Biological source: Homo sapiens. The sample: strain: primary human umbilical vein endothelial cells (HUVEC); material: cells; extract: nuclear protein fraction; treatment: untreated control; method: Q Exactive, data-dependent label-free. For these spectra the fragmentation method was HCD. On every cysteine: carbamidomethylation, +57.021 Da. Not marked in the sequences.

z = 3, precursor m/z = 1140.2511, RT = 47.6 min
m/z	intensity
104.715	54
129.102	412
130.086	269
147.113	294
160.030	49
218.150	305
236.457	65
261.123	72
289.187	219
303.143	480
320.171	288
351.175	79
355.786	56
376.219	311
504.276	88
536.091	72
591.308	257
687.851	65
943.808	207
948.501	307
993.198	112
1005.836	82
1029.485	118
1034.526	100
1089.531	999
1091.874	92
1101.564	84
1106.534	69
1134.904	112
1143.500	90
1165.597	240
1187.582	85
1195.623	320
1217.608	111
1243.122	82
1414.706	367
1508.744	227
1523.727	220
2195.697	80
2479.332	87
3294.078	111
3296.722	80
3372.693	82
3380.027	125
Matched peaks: 147.113: y1 | 218.150: y2 | 289.187: y3 | 376.219: y4 | 504.276: y6 | 591.308: y7 | 1029.485: y11 | 1523.727: y17 | 1101.564: y23²⁺ | 1165.597: y24²⁺ | 320.171: b2 | 1089.531: b10 | 1217.608: b11 | 948.501: b17²⁺ | 1195.623: b23²⁺ | 1414.706: b27²⁺ | 129.102: y1-H2O | 130.086: y1-NH3 | 303.143: b2-NH3
Best match: YRPLGSVNSDKPLTNPRPPSVGGPPEDSGASAAK (fairly high)
Bonds covered: 11 of 33; Source protein: PALM2-AKAP2 fusion protein (PALM2AKAP2, Q9Y2D5); Residues: 587-620; Residues the ladder does not order: Y1-R2, P3-D10, P12-R17, P18-G23, P24-D27, G29-A30